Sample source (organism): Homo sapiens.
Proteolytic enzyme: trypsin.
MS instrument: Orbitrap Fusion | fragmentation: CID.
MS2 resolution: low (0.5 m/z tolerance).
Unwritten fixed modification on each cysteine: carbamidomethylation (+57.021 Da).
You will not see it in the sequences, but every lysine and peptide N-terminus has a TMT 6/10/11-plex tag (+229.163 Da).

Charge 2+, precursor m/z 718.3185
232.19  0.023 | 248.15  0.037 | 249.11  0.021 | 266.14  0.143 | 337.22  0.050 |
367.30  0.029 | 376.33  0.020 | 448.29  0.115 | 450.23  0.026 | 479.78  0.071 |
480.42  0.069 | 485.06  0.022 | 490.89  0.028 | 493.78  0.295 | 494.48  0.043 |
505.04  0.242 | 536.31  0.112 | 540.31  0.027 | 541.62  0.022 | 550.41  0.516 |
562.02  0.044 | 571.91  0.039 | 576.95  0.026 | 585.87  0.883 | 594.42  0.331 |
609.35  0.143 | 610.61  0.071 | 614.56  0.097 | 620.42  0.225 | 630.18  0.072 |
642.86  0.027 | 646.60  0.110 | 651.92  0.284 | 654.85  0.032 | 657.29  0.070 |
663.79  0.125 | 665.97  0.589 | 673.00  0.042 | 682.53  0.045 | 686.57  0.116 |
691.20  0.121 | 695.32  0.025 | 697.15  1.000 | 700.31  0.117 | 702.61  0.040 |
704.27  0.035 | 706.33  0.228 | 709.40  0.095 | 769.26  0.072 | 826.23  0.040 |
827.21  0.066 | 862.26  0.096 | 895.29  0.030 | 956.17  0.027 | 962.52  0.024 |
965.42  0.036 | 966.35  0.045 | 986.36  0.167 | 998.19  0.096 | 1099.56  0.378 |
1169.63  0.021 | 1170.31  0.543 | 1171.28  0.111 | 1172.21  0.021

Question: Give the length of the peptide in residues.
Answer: Number of residues: 10.

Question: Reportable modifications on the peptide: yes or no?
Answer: No, none.

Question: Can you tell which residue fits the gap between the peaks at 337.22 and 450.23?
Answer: Spacing 113.01 -> leucine or isoleucine (L/I), residue mass 113.08.

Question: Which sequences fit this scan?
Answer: HLECGCLACS (0.99)

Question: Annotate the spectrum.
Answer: 585.87 [b8++], 665.97 [b9++], 1170.31 [b8+], 550.41 [b7++], 1099.56 [b7+], 493.78 [b6++], 986.36 [b6+], 266.14 [y2+], 609.35 [b3+], 1171.28 [b8+ iso1], 709.40 [precursor-H2O++], 769.26 [b4+], 480.42 [b2+], 827.21 [y7+], 337.22 [y3+], 826.23 [b5+], 248.15 [y2-H2O+], 367.30 [b1+], 450.23 [y4+]

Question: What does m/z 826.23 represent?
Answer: For m/z 826.23, the assignment is b5+: the first 5 residues (HLECG), charge 1+.

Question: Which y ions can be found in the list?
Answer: y2, y3, y4 and y7.

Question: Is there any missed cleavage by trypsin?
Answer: None present.

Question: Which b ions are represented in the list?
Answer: b1, b2, b3, b4, b5, b6, b7, b8 and b9.